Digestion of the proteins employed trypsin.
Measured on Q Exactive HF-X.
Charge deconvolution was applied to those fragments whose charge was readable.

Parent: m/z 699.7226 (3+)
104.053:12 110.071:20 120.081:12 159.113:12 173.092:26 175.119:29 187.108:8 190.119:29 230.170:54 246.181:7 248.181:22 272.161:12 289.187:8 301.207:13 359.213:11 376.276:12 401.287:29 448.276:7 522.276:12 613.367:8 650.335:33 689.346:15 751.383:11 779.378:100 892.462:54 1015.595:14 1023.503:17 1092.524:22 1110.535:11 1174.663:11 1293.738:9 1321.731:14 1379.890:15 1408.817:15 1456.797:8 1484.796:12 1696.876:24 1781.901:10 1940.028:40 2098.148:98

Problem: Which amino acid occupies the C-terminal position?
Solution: Arginine (R)

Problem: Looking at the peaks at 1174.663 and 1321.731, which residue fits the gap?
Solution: For a gap of 147.068, the match is phenylalanine (F), with residue mass 147.068.

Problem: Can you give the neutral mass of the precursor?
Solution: With 1.00728 as the proton mass, (m/z − 1.00728) × 3 = 2096.146 Da.

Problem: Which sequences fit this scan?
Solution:
#1 [TMT6plex]-SAWDK[TMT6plex]QFYPDLIR: 0.98

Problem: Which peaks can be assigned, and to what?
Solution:
120.081,immonium F
175.119,y1
230.170,whole tag
401.287,y3
613.367,y5
689.346,b4
1174.663,b6
1293.738,a7
1321.731,b7
1408.817,y9
1456.797,a8
1484.796,b8
1696.876,b10

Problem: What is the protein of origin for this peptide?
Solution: Methanethiol oxidase (SELENBP1, Q13228), residues 407 to 419.

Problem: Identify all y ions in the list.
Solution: y1, y3, y5 and y9.